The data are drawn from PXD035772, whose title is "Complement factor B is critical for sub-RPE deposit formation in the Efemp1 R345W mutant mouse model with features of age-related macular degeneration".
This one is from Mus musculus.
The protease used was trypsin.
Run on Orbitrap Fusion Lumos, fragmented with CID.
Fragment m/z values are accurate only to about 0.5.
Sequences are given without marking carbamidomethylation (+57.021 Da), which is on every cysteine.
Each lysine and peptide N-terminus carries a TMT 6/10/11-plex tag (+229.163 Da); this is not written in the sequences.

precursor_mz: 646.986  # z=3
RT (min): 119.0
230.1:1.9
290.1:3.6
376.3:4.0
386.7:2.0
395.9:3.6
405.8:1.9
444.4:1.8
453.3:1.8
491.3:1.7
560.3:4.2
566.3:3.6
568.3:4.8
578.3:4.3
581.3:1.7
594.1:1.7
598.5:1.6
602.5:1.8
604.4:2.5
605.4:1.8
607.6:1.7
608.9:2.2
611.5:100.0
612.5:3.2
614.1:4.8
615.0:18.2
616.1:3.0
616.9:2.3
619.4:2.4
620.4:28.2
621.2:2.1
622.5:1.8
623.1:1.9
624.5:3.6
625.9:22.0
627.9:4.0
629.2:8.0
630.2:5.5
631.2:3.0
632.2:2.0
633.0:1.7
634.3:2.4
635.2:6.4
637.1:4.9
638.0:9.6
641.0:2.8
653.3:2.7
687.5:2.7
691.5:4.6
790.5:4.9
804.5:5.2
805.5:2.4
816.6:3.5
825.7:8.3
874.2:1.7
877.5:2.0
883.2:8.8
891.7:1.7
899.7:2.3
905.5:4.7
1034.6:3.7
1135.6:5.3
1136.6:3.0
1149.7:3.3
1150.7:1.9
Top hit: ASW(kyn)ILTEDHSFEDR
Confidence in the match: 0.85
Other contenders: none close
Modifications: oxidation to kynurenine on W3 | Share of listed intensity explained: 20% | Bonds covered: 8 of 13 | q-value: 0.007 | From protein: Ryanodine receptor 1 (Ryr1, E9PZQ0) | Protein positions: 3660-3673 | Measured neutral mass: 1937.936 Da
Interpreted peaks: b13++ at 883.2, b12++ at 825.7, y9+ at 1135.6, b5+ at 804.5, y6+ at 790.5, y9++ at 568.3, b4+ at 691.5, b3+ at 578.3, b3-H2O+ at 560.3, y2+ at 290.1, y4+ at 566.3, b8+ at 1149.7, y9+ 13C at 1136.6, y5+ at 653.3, b10++ at 687.5, b5+ 13C at 805.5, b8+ 13C at 1150.7